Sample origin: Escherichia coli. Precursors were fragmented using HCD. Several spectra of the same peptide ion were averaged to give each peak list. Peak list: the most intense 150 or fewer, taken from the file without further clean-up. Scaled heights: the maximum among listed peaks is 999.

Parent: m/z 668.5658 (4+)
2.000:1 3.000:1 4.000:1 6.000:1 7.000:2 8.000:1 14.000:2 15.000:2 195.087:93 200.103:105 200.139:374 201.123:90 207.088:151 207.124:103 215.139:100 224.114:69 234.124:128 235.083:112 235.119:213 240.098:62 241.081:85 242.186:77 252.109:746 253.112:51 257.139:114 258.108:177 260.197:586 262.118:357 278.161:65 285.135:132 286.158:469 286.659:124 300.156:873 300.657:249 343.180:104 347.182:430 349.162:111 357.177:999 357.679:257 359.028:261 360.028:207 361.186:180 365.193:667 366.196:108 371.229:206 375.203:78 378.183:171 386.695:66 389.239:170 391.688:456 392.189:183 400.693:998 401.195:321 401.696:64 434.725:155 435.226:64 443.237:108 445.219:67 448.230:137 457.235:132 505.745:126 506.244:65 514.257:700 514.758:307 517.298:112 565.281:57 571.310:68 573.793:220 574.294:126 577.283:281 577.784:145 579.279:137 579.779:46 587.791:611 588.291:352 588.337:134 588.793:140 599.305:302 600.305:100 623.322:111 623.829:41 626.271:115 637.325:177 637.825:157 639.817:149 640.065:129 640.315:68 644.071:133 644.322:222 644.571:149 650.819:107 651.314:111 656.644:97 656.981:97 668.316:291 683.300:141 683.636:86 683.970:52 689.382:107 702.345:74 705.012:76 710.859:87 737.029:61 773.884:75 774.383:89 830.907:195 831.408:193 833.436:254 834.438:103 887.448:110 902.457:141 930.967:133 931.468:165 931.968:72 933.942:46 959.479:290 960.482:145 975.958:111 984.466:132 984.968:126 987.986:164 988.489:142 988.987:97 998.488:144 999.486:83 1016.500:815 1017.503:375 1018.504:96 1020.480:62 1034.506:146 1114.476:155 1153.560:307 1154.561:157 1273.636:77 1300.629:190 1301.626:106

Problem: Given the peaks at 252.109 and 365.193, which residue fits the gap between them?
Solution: That is a gap of 113.084, so it matches leucine or isoleucine (L/I) (residue mass 113.084).

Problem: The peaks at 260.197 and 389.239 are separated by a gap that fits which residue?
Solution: Gap of 129.042 observed, consistent with residue mass 129.043 for glutamate (E).

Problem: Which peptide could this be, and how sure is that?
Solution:
1) HNLPHNSLNFVFH(+79.97)GGSGSTAQEIK, probability 99%

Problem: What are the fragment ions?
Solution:
int AQ: 200.103
int SL: 201.123
int PH-CO: 207.124
a2: 224.114
int NF-CO: 234.124
b2-NH3: 235.083
int PH: 235.119
int QE-H2O: 240.098
y2-H2O: 242.186
b2: 252.109
b2 isotope: 253.112
int QE: 258.108
y2: 260.197
int NF: 262.118
y5-NH3++: 286.158
y5-NH3++ isotope: 286.659
b5++: 300.156
b5++ isotope: 300.657
b3-H2O: 347.182
int PHN: 349.162
b6++: 357.177
b6++ isotope: 357.679
int NFV: 361.186
b3: 365.193
b3 isotope: 366.196
y3-H2O: 371.229
int LNF: 375.203
y3: 389.239
b7-H2O++: 391.688
b7-H2O++ isotope: 392.189
b7++: 400.693
b7++ isotope: 401.195
b7++ 2nd isotope: 401.696
b4-NH3: 445.219
b8-H2O++: 448.230
b8++: 457.235
b9-NH3++: 505.745
b9-NH3++ isotope: 506.244
b9++: 514.257
b9++ isotope: 514.758
y4: 517.298
y5-NH3: 571.310
b10-NH3++: 579.279
b10-NH3++ isotope: 579.779
b10++: 587.791
b10++ isotope: 588.291
y5: 588.337
b10++ 2nd isotope: 588.793
b5: 599.305
b5 isotope: 600.305
y12++: 626.271
b11++: 637.325
b11++ isotope: 637.825
precursor-H3PO4++++: 644.071
precursor-H3PO4++++ isotope: 644.322
precursor-H3PO4++++ 2nd isotope: 644.571
y6: 689.382
b12-NH3++: 702.345
b12++: 710.859
y8: 833.436
y8 isotope: 834.438
y9-H2O: 902.457
y10-H2O: 959.479
y10-H2O isotope: 960.482
y11-H2O: 1016.500
y11-H2O isotope: 1017.503
y11-H2O 2nd isotope: 1018.504
y11: 1034.506
b11: 1273.636

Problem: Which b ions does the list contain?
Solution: b2, b3, b5, b6, b7, b8, b9, b10, b11 and b12.

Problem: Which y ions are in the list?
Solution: y2, y3, y4, y5, y6, y8, y11 and y12.